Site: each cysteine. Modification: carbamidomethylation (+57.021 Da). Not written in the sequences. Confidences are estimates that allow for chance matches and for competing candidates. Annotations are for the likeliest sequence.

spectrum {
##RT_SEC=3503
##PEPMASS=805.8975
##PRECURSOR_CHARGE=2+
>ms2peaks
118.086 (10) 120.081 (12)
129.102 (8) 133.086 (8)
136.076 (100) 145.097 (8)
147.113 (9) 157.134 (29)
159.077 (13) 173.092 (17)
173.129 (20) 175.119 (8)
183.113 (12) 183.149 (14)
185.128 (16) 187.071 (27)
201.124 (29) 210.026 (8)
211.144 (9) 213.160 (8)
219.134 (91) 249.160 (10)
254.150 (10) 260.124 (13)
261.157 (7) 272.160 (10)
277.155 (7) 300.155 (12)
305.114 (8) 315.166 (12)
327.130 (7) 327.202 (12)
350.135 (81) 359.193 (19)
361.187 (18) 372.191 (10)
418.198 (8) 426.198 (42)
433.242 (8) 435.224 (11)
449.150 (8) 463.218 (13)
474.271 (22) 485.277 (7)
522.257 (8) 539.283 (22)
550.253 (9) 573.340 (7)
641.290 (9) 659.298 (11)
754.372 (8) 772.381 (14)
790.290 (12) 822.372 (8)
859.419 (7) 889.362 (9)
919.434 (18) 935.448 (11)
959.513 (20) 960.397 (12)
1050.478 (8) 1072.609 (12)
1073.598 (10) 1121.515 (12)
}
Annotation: y1+ (118.086), y2+ (219.134), b2+ (187.071), b3+ (350.135), b4+ (463.218), b5+ (550.253), b8+ (822.372), b9+ (935.448), b10+ (1050.478), b11+ (1121.515), y2-H2O+ (201.124), y3-H2O+ (272.160), y4-H2O+ (359.193), a2+ (159.077), a4+ (435.224), a5+ (522.257), internal-AT-CO (145.097), internal-AL-CO (157.134), internal-AT (173.092), internal-AL (185.128), internal-YL-CO (249.160), internal-SAT (260.124), internal-YL (277.155), internal-LDA (300.155), immonium Y (136.076)
Putative peptide: GEYLSGSQLDALSATV [0.99]
PTMs: none; Molecular formula: C69H111N17O27; Theoretical neutral mass: 1609.7835 Da; From protein: C-phycocyanin beta subunit (cpcB, Q54714); Taxon: Synechocystis sp.; Measured neutral mass: 1609.780 Da; Termini: one end was not made by the enzyme

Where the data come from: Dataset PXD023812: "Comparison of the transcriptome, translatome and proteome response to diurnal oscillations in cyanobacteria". The sample derives from Synechocystis sp. PCC 6803 substr. GT-I. Conditions of this sample: strain: PCC 6803 substrain GT-I; material: cells; medium: BG-11; setting: turbidostat photobioreactor, artificial day-night light regime, 7% CO2. Proteins were proteolysed with trypsin. Instrument: Q Exactive HF; fragmentation: HCD.